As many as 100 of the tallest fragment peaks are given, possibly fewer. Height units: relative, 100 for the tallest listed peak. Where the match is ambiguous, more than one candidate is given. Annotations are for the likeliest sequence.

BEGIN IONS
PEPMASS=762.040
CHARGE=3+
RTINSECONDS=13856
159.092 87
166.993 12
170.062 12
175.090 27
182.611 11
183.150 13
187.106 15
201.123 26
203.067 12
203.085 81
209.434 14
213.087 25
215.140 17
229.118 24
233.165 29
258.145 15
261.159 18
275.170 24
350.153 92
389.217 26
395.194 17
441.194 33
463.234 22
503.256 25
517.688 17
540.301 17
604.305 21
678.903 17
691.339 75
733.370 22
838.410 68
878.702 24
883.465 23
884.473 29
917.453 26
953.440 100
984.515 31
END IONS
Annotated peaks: 275.170 [y2 +QK] | 389.217 [y3 +N] | 503.256 [y4 +N] | 604.305 [y5 +T] | 691.339 [y6 +S] | 838.410 [y7 +F] | 953.440 [y8 +D] | 203.085 [b2 +AM] | 350.153 [b3 +F] | 463.234 [b4 +L] | 258.145 [y2-NH3] | 175.090 [a2] | 201.123 [int. SL] | 203.067 [int. DS] | 213.087 [int. PD] | 229.118 [int. DL] | 233.165 [int. FL-CO] | 261.159 [int. FL]
Best hit: AMFLQPDLDSLVDFSTNNQK via the M+1 peak [0.90]
Formula: C100H155N25O34S | Matched intensity: 62% | Protein: Myb-binding protein 1A (MYBBP1A, Q9BQG0) | Taxon: Homo sapiens | Precursor neutral mass: 2283.098 Da (M+1 peak)

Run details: The sample was sourced from Homo sapiens. The sample: material: colon mucosa biopsy (sigmoid); clinical group: ulcerative colitis (non-inflamed tissue); method: nanoLC C18, Q Exactive Plus, positive DDA, label-free. Digestion protease: trypsin. The technique used to fragment the peptides was HCD.